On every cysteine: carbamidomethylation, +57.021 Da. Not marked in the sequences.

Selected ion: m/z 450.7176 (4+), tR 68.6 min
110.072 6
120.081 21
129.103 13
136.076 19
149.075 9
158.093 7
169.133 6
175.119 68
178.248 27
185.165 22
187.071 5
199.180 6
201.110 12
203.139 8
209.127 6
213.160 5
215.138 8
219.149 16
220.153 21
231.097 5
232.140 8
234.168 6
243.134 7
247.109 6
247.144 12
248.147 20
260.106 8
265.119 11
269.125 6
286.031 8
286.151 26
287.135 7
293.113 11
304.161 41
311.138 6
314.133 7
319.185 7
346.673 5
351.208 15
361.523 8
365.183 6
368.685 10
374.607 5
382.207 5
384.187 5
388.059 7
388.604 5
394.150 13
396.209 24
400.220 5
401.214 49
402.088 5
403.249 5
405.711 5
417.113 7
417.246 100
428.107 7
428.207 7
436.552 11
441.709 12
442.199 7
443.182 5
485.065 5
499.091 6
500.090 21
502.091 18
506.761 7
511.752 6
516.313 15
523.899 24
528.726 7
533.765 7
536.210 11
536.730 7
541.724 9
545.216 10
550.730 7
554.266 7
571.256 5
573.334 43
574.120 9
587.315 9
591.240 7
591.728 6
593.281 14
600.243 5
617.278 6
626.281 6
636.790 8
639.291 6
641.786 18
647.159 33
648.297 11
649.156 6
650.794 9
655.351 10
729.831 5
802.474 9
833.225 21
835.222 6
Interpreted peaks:
175.119: y1 +R
304.161: y2 +E
401.214: y3 +P
201.110: y3++
587.315: y5 +SV
648.297: y13++
729.831: y14++ +Y
213.160: b2 +VI
158.093: y1-NH3
286.151: y2-H2O
287.135: y2-NH3
384.187: y3-NH3
639.291: y13-H2O++
185.165: a2
136.076: imm. Y
Sequence: VIEYGGDGVATLSVPER with a calcium ion in place of two protons (+37.947 Da) (unlocalised)
Est. probability: 40%
Other contenders: none of these (60%)
Observed mass: 1798.841 Da

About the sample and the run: Sample from Moorella thermoacetica ATCC 39073. Recorded for this sample: strain: ATCC 39073. The proteins had been digested by trypsin. Instrument: Orbitrap Fusion Lumos (fragmentation by HCD).